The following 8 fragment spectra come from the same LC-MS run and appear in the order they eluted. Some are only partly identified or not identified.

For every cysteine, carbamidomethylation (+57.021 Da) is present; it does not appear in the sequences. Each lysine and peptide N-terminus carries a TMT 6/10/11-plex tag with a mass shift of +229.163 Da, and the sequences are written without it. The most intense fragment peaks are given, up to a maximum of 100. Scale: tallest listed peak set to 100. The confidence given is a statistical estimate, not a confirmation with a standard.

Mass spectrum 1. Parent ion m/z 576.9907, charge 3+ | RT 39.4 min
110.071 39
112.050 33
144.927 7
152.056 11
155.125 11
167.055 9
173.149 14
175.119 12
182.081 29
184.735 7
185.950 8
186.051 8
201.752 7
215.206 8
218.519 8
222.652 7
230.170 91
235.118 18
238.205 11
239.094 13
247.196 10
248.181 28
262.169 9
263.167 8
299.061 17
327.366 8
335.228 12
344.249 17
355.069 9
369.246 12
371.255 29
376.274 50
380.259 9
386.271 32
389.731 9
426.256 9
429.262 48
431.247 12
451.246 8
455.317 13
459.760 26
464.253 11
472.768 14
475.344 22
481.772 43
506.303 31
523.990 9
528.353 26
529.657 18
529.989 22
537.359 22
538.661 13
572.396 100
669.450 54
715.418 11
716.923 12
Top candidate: RHPTGTT(+79.97)PPVK - possible / RHPTGT(+79.97)TPPVK - possible
Observed mass: 1727.950 Da
Peaks accounted for (first sequence): y1+ at 376.274 | y2+ at 475.344 | y3+ at 572.396 | y4+ at 669.450 | y4++ at 335.228 | b1+ at 386.271 | b2++ at 262.169 | b5++ at 389.731 | b2-NH3+ at 506.303 | b6-H2O++ at 431.247 | b7-H3PO4++ at 481.772 | H immonium at 110.071 | intact tag at 230.170

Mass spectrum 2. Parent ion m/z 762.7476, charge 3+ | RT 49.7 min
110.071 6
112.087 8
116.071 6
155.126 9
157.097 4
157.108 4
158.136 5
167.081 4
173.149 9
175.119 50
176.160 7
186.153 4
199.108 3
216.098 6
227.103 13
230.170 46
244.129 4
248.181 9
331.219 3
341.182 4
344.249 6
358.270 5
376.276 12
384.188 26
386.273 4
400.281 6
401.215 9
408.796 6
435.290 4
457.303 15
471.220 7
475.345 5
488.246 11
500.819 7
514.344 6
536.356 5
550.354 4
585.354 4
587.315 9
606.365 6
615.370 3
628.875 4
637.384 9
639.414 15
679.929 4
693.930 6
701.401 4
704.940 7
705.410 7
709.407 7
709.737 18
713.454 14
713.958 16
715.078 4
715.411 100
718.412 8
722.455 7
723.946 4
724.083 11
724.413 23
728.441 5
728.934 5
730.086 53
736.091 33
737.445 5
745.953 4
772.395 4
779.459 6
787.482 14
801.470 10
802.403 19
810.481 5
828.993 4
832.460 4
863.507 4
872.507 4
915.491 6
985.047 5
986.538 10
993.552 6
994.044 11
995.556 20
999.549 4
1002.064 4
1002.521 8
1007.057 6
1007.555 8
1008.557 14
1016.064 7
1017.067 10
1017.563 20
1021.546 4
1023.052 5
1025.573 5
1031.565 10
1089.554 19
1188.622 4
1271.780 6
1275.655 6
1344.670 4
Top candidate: RKTS(+79.97)SVSSISQVSPER - probable / RKT(+79.97)SSVSSISQVSPER - unlikely
Modifications: phosphorylation on S4; Mass error: +2.8 ppm; Matched intensity: 34%; Observed mass: 2285.221 Da
Peaks accounted for (first sequence): y1+ at 175.119 | y3+ at 401.215 | y4+ at 488.246 | y5+ at 587.315 | y7+ at 802.403 | y8+ at 915.491 | y9+ at 1002.521 | y10+ at 1089.554 | y11+ at 1188.622 | y12+ at 1275.655 | b1+ at 386.273 | y1-H2O+ at 157.108 | y3-NH3+ at 384.188 | y4-NH3+ at 471.220 | y13-H3PO4+ at 1344.670 | b4-H3PO4++ at 457.303 | b5-H3PO4++ at 500.819 | b6-H3PO4++ at 550.354 | b8-H3PO4++ at 637.384 | b9-H3PO4++ at 693.930 | b10-H3PO4++ at 737.445 | b11-H3PO4++ at 801.470 | prec-H3PO4+++ at 730.086 | R-NH3 immonium at 112.087 | intact tag at 230.170

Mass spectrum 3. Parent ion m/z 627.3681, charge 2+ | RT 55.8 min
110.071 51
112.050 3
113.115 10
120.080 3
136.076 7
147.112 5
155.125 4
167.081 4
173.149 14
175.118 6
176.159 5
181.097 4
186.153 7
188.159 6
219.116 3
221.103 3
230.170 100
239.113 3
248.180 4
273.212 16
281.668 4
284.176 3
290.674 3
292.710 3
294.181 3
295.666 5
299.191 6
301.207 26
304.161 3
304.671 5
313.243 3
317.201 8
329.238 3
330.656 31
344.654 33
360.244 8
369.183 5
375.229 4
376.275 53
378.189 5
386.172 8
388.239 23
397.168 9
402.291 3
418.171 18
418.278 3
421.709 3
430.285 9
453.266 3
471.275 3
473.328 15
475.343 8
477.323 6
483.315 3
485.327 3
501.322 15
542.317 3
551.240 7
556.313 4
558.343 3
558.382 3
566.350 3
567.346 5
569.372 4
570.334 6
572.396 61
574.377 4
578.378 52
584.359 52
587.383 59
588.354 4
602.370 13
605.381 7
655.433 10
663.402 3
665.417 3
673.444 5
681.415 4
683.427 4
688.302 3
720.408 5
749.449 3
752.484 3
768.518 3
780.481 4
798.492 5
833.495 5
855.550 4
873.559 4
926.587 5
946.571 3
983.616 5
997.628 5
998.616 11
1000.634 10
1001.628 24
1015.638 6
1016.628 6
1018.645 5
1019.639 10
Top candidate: ASLT(+79.97)PVK - confident
Modifications: phosphorylation on T4; Mass error: +1.5 ppm; Matched intensity: 43%; Observed mass: 1252.722 Da
Peaks accounted for: y1+ at 376.275 | y2+ at 475.343 | y3+ at 572.396 | b1+ at 301.207 | b2+ at 388.239 | b3+ at 501.322 | y4-H3PO4+ at 655.433 | y5-H3PO4+ at 768.518 | y6-H3PO4+ at 855.550 | b3-H2O+ at 483.315 | b4-H3PO4+ at 584.359 | b5-H3PO4+ at 681.415 | b6-H3PO4+ at 780.481 | a1+ at 273.212 | a2+ at 360.244 | a3+ at 473.328 | prec-H3PO4++ at 578.378 | intact tag at 230.170

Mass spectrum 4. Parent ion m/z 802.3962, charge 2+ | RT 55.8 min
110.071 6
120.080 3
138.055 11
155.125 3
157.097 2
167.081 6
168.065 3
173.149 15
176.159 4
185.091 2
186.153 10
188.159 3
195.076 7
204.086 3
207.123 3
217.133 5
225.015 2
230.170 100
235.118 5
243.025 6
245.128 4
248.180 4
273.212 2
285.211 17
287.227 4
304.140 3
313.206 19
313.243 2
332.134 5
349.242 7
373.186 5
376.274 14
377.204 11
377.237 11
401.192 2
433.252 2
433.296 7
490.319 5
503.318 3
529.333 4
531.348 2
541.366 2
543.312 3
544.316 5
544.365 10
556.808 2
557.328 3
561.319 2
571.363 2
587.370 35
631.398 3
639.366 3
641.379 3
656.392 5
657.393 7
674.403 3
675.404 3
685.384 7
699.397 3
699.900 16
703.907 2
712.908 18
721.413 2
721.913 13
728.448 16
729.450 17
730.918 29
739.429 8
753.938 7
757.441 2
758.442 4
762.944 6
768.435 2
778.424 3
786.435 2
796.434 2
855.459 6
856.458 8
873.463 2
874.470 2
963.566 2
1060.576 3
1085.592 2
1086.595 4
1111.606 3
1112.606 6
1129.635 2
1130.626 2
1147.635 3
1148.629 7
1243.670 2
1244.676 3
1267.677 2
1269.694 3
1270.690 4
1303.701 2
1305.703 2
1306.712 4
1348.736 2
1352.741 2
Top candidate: M(+15.99)PFQT(+79.97)SPGGK - possible / M(+15.99)PFQTS(+79.97)PGGK - unlikely
Observed mass: 1602.778 Da
Peaks accounted for (first sequence): y1+ at 376.274 | y2+ at 433.296 | y3+ at 490.319 | y4+ at 587.370 | y5+ at 674.403 | b1+ at 377.204 | y5-H2O+ at 656.392 | y6-H3PO4+ at 757.441 | b3-CH4SO+ at 557.328 | b4-CH4SO+ at 685.384 | F immonium at 120.080 | intact tag at 230.170

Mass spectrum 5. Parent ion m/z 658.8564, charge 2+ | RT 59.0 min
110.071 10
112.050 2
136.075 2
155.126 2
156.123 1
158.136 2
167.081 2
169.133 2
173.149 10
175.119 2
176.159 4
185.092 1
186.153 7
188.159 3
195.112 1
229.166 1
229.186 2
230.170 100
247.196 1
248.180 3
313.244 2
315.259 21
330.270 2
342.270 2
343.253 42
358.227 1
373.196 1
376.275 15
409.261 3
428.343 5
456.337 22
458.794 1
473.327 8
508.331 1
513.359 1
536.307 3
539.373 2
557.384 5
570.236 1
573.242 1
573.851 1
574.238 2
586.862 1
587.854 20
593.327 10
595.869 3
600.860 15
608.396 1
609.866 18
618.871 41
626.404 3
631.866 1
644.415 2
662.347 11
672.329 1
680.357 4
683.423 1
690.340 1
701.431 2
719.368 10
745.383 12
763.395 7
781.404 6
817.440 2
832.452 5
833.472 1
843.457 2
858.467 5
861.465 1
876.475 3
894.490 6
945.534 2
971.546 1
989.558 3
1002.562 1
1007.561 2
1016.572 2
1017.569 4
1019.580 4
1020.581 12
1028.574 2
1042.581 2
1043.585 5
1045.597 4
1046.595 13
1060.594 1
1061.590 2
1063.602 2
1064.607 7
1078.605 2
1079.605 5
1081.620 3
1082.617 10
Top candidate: LITS(+79.97)GCK - likely / LIT(+79.97)SGCK - unlikely
Observed mass: 1315.698 Da
Peaks accounted for (first sequence): y1+ at 376.275 | y2+ at 536.307 | y3+ at 593.327 | b1+ at 343.253 | b2+ at 456.337 | b3+ at 557.384 | b5+ at 781.404 | y4-H3PO4+ at 662.347 | y6-H3PO4+ at 876.475 | b3-H2O+ at 539.373 | b4-H3PO4+ at 626.404 | b5-H3PO4+ at 683.423 | b5-H2O+ at 763.395 | b6-H3PO4+ at 843.457 | a1+ at 315.259 | a2+ at 428.343 | prec-H3PO4++ at 609.866 | intact tag at 230.170

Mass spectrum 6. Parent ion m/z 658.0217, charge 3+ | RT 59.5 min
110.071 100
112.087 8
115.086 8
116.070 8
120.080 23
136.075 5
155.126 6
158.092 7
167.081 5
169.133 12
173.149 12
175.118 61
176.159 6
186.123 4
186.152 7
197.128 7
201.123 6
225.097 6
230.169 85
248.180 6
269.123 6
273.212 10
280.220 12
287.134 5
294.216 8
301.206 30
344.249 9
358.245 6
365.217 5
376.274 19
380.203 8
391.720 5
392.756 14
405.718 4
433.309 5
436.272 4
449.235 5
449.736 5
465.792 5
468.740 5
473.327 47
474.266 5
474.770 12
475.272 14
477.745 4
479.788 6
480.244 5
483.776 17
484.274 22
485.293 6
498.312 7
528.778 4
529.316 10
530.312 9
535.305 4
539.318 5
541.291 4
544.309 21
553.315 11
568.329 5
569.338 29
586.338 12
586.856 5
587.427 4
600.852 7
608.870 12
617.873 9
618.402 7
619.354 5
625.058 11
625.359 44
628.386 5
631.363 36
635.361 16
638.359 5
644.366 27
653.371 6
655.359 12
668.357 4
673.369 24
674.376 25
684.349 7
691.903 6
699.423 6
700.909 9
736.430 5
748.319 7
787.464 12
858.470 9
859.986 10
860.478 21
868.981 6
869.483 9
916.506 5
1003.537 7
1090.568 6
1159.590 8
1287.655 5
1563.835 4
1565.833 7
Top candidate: KQS(+79.97)SSEISLAVER - confident
Modifications: phosphorylation on S3; Mass error: -0.6 ppm; Matched intensity: 35%; Observed mass: 1971.043 Da
Peaks accounted for: y1+ at 175.118 | y4+ at 474.266 | y6+ at 674.376 | y7+ at 787.464 | y8+ at 916.506 | y9+ at 1003.537 | y10+ at 1090.568 | b1+ at 587.427 | b1++ at 294.216 | b2++ at 358.245 | b5++ at 528.778 | y1-NH3+ at 158.092 | y2-NH3+ at 287.134 | y5-H2O+ at 569.338 | y11-H3PO4+ at 1159.590 | y12-H3PO4+ at 1287.655 | b3-H3PO4++ at 392.756 | b4-H3PO4++ at 436.272 | b5-H3PO4++ at 479.788 | b6-H3PO4++ at 544.309 | b7-H3PO4++ at 600.852 | b8-H3PO4++ at 644.366 | b8-H2O++ at 684.349 | b9-H3PO4++ at 700.909 | b10-H3PO4++ at 736.430 | prec-H3PO4+++ at 625.359 | R-NH3 immonium at 112.087 | intact tag at 230.169

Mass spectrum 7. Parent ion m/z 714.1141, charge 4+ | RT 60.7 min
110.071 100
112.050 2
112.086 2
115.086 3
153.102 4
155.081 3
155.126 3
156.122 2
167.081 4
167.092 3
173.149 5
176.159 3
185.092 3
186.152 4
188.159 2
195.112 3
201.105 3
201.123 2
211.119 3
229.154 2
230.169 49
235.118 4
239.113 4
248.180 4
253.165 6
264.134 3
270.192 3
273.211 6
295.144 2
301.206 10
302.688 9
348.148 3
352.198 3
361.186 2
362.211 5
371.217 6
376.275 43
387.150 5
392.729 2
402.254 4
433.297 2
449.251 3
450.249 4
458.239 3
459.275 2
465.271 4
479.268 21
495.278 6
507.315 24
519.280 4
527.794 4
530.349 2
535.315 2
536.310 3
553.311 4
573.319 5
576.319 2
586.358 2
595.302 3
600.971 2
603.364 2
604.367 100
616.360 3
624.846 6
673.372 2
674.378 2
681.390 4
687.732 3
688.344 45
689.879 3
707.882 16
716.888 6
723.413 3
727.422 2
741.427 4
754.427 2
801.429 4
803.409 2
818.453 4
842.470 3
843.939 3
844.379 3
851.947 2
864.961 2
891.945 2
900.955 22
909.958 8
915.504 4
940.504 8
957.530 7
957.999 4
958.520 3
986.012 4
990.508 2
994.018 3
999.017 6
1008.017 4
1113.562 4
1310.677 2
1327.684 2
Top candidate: ATGNDLRPPPPS(+79.97)PSSDLTHPMK - likely / ATGNDLRPPPPSPSS(+79.97)DLTHPMK - unlikely / ATGNDLRPPPPSPS(+79.97)SDLTHPMK - unlikely
Observed mass: 2852.427 Da
Peaks accounted for (first sequence): y1+ at 376.275 | y2+ at 507.315 | y3+ at 604.367 | y3++ at 302.688 | y4+ at 741.427 | y4++ at 371.217 | y5+ at 842.470 | b1+ at 301.206 | b2+ at 402.254 | b3+ at 459.275 | b4+ at 573.319 | b5+ at 688.344 | b6+ at 801.429 | b7+ at 957.530 | b7++ at 479.268 | b8++ at 527.794 | b9++ at 576.319 | b10++ at 624.846 | b11++ at 673.372 | y3-H2O+ at 586.358 | y4-H2O+ at 723.413 | b7-NH3+ at 940.504 | b8-NH3++ at 519.280 | b12-H3PO4++ at 707.882 | b16-H3PO4++ at 900.955 | b18-H3PO4++ at 1008.017 | a1+ at 273.211 | internal-PS-H2O at 167.081 | internal-PS at 185.092 | internal-PP at 195.112 | internal-TH-CO at 211.119 | internal-HP at 235.118 | internal-TH at 239.113 | internal-LR at 270.192 | internal-LTH at 352.198 | internal-PSSD at 387.150 | internal-LTHP at 449.251 | H immonium at 110.071 | R-NH3 immonium at 112.086 | intact tag at 230.169

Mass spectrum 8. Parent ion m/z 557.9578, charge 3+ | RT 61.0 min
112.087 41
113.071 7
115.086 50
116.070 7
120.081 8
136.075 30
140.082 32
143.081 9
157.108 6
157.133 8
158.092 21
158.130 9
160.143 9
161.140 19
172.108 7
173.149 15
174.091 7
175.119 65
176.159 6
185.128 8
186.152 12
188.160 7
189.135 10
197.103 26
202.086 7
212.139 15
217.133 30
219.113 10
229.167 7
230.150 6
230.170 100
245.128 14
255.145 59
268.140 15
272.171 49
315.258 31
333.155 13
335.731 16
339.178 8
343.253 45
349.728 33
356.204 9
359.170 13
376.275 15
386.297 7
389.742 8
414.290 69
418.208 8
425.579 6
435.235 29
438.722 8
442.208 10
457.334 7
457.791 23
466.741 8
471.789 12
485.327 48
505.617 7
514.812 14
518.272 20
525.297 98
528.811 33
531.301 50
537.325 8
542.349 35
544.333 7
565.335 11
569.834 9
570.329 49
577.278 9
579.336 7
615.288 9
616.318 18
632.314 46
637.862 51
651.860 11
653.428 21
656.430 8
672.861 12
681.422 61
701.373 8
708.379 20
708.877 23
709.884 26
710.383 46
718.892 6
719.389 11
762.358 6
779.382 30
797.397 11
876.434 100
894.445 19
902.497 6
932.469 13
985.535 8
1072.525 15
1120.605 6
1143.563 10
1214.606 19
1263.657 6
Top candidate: LAAGRPFNT(+79.97)YPR - confident
Modifications: phosphorylation on T9; Mass error: +1.1 ppm; Matched intensity: 61%; Observed mass: 1670.852 Da
Peaks accounted for: y1+ at 175.119 | y2+ at 272.171 | y3+ at 435.235 | b1+ at 343.253 | b2+ at 414.290 | b3+ at 485.327 | b4+ at 542.349 | b5++ at 349.728 | b7++ at 471.789 | b8++ at 528.811 | y1-H2O+ at 157.108 | y1-NH3+ at 158.092 | y2-NH3+ at 255.145 | y3-NH3+ at 418.208 | y4-H3PO4+ at 518.272 | y5-H3PO4+ at 632.314 | y6-H3PO4+ at 779.382 | y7-H3PO4+ at 876.434 | y7-H3PO4++ at 438.722 | y11-H3PO4++ at 616.318 | b5-NH3+ at 681.422 | b6-NH3++ at 389.742 | b9-H3PO4++ at 570.329 | b10-H3PO4++ at 651.860 | a1+ at 315.258 | a2+ at 386.297 | a3+ at 457.334 | prec-H3PO4+++ at 525.297 | internal-AA-CO at 115.086 | internal-AA at 143.081 | internal-PF-CO at 217.133 | internal-PF at 245.128 | internal-AAGR at 356.204 | internal-PFN at 359.170 | R-NH3 immonium at 112.087 | F immonium at 120.081 | Y immonium at 136.075 | intact tag at 230.170

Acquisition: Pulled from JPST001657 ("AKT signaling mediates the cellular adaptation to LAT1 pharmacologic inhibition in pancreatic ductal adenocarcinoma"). The sample is from Homo sapiens. The protein sample was treated with trypsin for digestion. Instrument = Q Exactive.